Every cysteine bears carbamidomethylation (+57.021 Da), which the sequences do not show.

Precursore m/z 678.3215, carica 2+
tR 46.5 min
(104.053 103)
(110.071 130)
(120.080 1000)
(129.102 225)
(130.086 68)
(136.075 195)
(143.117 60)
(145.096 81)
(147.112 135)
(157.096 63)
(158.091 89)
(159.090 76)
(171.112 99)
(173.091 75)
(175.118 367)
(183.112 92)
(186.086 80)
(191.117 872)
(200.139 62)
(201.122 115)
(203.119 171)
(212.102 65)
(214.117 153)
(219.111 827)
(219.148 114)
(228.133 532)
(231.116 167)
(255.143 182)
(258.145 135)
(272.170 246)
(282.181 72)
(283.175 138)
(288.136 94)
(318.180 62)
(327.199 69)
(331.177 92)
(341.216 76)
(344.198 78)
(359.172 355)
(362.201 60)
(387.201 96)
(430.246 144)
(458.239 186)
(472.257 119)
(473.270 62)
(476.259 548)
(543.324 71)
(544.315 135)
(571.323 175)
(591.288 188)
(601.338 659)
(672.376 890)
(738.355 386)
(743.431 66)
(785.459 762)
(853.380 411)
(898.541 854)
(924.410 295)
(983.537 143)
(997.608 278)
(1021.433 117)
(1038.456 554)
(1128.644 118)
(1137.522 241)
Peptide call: AFVNADFDGFPR
Match confidence: firm, 99%
Mods: none
Molecular formula: C63H86N16O18
Precursor mass error: -1.6 ppm
Explained intensity: 44%
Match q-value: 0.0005
Neutral mass: 1354.628 Da
Peak assignments: 120.080 = imm(F) | 158.091 = y1-17 | 175.118 = y1 | 186.086 = int. NA | 191.117 = a2 | 214.117 = int. VN | 219.111 = b2 | 255.143 = y2-17 | 272.170 = y2 | 318.180 = b3 | 476.259 = y4 | 591.288 = y5 | 738.355 = y6 | 853.380 = y7 | 924.410 = y8 | 1021.433 = y9-17 | 1038.456 = y9 | 1137.522 = y10

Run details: Digestion of the proteins employed trypsin. Spectra were acquired on Q Exactive HF-X.